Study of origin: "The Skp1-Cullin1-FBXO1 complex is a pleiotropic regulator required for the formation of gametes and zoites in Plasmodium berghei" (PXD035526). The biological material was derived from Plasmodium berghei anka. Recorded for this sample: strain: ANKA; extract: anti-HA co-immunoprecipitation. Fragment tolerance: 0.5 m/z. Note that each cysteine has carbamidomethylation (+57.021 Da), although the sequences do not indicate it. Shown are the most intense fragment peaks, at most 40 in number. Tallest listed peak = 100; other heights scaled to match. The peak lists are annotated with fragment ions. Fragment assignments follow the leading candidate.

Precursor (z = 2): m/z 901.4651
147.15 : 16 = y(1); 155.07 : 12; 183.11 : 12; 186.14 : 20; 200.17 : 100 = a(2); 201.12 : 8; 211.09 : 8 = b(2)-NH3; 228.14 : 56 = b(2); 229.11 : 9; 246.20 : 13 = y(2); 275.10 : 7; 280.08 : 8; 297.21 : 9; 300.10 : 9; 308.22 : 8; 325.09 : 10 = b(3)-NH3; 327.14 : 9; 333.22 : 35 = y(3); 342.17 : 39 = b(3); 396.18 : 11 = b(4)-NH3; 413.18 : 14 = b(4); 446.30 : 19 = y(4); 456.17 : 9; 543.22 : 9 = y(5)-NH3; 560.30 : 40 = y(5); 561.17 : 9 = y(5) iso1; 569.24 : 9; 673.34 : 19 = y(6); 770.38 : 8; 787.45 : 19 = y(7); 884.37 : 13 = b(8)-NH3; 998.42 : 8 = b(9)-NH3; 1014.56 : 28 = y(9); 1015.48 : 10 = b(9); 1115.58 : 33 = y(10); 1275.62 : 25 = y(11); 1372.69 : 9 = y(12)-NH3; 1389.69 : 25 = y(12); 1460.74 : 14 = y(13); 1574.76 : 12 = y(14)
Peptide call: NINANCTINNINLSVK (confidence 99%)
Chemical formula: C74H128N24O26S; Precursor mass error: +0.2 ppm; Matched intensity: 81%; Bond coverage: 13 of 15; Observed mass: 1800.916 Da; Residues whose order the peaks leave open: N1-I2, I8-N9